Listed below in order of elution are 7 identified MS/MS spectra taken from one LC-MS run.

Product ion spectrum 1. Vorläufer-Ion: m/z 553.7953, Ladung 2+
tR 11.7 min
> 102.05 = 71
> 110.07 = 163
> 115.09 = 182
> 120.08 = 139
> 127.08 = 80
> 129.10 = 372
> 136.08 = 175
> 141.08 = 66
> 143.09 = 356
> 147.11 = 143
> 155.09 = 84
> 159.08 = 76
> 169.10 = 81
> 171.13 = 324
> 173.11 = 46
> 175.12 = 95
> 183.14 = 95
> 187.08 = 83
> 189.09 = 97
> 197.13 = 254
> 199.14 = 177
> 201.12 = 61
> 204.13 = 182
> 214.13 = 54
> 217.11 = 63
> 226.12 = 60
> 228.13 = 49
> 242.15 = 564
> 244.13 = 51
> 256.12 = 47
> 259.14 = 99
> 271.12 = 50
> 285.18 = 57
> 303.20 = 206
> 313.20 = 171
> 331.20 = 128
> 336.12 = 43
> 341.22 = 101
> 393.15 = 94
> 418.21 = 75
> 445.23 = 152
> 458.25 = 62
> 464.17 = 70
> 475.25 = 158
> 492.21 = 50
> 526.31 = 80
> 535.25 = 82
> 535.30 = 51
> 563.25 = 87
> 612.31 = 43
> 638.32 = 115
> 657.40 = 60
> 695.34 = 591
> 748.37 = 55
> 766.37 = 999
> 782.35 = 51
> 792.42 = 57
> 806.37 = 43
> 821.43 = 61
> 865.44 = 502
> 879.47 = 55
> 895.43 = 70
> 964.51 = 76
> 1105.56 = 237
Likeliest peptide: AAVVAGYGDVGK 99%
Bond coverage: 8 of 11; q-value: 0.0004
Annotated peaks: 204.13 y2, 303.20 y3, 475.25 y5, 638.32 y6, 695.34 y7, 766.37 y8, 865.44 y9, 964.51 y10, 242.15 b3, 341.22 b4, 748.37 y8-H2O, 115.09 a2, 336.12 int(YGD), 136.08 imm(Y)

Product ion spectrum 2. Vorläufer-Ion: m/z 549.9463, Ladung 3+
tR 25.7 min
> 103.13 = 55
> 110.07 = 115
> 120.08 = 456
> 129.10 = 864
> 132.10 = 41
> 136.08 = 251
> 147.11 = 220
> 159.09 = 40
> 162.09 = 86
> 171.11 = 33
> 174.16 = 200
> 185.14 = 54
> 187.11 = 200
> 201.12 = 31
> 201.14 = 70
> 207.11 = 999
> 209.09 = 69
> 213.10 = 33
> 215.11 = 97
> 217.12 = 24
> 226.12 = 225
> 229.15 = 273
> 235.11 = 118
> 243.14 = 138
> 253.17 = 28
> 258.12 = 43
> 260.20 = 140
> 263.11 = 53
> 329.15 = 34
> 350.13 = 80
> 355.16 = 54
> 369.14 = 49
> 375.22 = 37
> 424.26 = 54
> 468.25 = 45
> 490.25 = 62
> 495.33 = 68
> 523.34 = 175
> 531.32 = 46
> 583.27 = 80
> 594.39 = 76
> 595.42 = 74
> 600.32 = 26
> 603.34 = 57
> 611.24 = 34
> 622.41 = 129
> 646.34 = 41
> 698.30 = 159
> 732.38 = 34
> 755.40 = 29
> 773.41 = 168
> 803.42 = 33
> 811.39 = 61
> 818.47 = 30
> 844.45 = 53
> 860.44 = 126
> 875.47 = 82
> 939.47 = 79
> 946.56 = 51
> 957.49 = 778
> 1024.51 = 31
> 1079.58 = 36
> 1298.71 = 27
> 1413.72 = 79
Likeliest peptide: SFDVNKPGAEIDDLK 99%
Bond coverage: 12 of 14; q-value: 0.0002
Annotated peaks: 147.11 y1, 260.20 y2, 375.22 y3, 490.25 y4, 603.34 y5, 732.38 y6, 803.42 y7, 860.44 y8, 957.49 y9, 600.32 y11²⁺, 1298.71 y12, 1413.72 y13, 235.11 b2, 350.13 b3, 129.10 y1-H2O, 207.11 a2, 226.12 int(PGA), 329.15 int(DVN), 355.16 int(PGAE), 583.27 int(PGAEID), 120.08 imm(F)

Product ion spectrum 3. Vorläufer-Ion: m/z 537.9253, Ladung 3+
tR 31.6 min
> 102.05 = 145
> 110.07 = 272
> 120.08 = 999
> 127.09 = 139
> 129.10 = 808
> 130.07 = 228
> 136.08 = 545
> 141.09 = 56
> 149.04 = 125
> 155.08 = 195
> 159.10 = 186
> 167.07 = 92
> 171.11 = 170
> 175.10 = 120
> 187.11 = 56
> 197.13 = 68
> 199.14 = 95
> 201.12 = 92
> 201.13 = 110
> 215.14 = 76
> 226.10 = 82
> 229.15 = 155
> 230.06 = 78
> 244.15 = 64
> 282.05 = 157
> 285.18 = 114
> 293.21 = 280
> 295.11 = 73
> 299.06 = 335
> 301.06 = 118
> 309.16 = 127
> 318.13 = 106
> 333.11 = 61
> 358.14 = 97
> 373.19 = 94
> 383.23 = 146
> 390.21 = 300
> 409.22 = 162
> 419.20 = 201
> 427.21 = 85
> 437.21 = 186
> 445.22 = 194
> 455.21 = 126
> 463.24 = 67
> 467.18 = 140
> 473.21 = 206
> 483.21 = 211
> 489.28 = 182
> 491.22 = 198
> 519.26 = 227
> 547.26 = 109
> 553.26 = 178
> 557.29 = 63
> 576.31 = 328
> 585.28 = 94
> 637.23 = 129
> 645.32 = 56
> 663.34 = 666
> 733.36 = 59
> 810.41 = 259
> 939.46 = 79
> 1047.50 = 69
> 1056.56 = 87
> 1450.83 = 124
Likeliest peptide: DNQLETTFSSVNTR 90%
Bond coverage: 6 of 13; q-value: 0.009
Annotated peaks: 390.21 y3, 489.28 y4, 576.31 y5, 663.34 y6, 810.41 y7, 358.14 b3, 373.19 y3-NH3, 102.05 imm(E), 120.08 imm(F)

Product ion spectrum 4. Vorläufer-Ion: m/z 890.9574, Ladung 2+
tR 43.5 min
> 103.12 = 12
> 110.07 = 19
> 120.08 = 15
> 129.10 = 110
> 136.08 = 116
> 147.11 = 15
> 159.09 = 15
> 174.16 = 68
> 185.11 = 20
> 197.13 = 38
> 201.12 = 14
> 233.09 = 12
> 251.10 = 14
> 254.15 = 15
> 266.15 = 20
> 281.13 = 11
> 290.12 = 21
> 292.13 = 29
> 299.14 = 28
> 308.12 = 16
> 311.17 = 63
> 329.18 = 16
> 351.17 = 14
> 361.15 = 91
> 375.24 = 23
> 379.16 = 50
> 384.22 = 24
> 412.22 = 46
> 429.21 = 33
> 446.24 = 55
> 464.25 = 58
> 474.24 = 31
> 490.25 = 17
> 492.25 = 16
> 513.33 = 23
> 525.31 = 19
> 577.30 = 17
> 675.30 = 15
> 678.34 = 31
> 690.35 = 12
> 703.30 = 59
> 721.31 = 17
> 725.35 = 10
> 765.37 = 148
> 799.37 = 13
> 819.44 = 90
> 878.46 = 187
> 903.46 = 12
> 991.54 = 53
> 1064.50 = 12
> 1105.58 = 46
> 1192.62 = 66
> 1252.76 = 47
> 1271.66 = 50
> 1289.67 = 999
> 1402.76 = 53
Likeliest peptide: AGYSLPSNIISTSDVTR 99%
Bond coverage: 11 of 16; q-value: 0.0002
Annotated peaks: 375.24 y3, 577.30 y5, 678.34 y6, 765.37 y7, 878.46 y8, 991.54 y9, 1105.58 y10, 1192.62 y11, 1289.67 y12, 1402.76 y13, 292.13 b3, 379.16 b4, 492.25 b5, 903.46 b9, 1271.66 y12-H2O, 361.15 b4-H2O, 474.24 b5-H2O, 351.17 a4, 464.25 a5, 233.09 int(YS-H2O), 251.10 int(YS), 281.13 int(PSN-H2O), 290.12 int(GYS-H2O), 299.14 int(PSN), 308.12 int(GYS), 412.22 int(LPSN), 525.31 int(PSNII), 136.08 imm(Y)

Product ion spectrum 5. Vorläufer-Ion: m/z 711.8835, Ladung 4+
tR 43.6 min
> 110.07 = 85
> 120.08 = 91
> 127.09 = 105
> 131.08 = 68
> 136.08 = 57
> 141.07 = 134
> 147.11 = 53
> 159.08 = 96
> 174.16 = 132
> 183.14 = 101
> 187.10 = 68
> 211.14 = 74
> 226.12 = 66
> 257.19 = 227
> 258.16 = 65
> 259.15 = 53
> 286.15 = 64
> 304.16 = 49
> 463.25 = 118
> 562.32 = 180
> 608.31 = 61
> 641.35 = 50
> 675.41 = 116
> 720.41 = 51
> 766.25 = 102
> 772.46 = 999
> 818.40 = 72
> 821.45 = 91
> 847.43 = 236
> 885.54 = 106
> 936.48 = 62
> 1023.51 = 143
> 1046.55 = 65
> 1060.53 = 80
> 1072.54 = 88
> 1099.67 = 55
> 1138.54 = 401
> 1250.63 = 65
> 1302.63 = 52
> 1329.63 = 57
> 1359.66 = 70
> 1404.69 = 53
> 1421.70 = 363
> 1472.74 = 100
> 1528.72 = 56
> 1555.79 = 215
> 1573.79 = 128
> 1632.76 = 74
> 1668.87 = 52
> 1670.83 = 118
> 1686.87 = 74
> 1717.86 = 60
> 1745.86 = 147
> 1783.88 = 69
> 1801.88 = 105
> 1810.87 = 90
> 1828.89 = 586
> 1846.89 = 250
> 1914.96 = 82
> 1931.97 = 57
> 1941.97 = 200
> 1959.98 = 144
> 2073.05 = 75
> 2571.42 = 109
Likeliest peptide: GTDPTTEHVTVVGGHSGITILPLVSQTK 90%
Bond coverage: 10 of 27; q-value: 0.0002
Annotated peaks: 463.25 y4, 562.32 y5, 675.41 y6, 772.46 y7, 885.54 y8, 1099.67 y10, 2571.42 y25, 1138.54 b11, 1632.76 b17, 1745.86 b18, 1846.89 b19, 1959.98 b20, 2073.05 b21, 141.07 b2-H2O, 1828.89 b19-H2O, 1941.97 b20-H2O, 131.08 a2, 1717.86 a18, 110.07 imm(H)

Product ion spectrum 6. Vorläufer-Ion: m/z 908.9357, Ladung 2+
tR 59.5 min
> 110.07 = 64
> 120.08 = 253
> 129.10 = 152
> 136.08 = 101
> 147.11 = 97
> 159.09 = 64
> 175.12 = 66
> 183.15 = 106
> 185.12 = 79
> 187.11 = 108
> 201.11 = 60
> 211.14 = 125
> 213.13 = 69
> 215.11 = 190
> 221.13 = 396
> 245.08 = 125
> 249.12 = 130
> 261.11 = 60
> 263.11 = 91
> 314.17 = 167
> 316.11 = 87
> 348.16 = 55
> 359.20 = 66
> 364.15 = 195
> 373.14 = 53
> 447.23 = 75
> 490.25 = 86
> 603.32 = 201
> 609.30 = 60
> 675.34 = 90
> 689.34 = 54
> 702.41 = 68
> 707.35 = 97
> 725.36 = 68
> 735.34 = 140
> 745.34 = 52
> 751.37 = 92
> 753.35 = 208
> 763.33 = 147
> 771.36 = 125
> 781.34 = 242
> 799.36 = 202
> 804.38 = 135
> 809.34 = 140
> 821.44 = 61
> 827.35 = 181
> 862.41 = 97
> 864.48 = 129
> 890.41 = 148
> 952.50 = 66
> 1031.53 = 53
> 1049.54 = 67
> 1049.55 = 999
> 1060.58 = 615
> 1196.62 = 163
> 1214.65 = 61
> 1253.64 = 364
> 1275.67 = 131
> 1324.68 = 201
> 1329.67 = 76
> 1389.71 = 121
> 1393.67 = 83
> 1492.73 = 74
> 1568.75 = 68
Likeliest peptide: TFDEAGFPSYVLDEVK 99%
Bond coverage: 9 of 15; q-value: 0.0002
Annotated peaks: 490.25 y4, 702.41 y6, 952.50 y8, 1049.55 y9, 1196.62 y10, 1253.64 y11, 1324.68 y12, 1568.75 y14, 249.12 b2, 364.15 b3, 129.10 y1-H2O, 1031.53 y9-H2O, 221.13 a2, 316.11 int(DEA), 348.16 int(PSY), 373.14 int(DEAG), 447.23 int(PSYV), 675.34 int(PSYVLD), 120.08 imm(F), 136.08 imm(Y)

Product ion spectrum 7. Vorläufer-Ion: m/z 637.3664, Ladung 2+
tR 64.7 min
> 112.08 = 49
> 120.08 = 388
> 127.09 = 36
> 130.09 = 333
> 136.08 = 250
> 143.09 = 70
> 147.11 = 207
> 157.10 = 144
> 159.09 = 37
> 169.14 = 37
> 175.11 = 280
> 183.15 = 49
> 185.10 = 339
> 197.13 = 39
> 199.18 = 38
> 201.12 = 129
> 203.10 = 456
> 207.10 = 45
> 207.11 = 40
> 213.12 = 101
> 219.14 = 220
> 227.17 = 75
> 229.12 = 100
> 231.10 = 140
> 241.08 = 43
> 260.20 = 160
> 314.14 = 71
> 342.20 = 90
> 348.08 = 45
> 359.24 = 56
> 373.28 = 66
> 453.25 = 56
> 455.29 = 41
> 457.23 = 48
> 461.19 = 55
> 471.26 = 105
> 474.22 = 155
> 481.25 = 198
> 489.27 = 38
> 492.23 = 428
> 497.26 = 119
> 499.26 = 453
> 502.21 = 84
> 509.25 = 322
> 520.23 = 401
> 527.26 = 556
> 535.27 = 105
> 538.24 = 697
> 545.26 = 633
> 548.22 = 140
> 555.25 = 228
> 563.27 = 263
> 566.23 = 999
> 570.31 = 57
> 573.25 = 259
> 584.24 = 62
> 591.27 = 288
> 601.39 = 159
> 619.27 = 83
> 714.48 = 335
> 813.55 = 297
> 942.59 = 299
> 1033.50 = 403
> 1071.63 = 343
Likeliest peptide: TTEEVLDLILK 99%
Bond coverage: 8 of 10; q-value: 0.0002
Annotated peaks: 147.11 y1, 260.20 y2, 373.28 y3, 601.39 y5, 714.48 y6, 813.55 y7, 942.59 y8, 1071.63 y9, 203.10 b2, 461.19 b4, 130.09 y1-NH3, 314.14 b3-H2O, 175.11 a2, 342.20 int(EVL), 455.29 int(LDLI), 457.23 int(EVLD)

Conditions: The protease here was trypsin.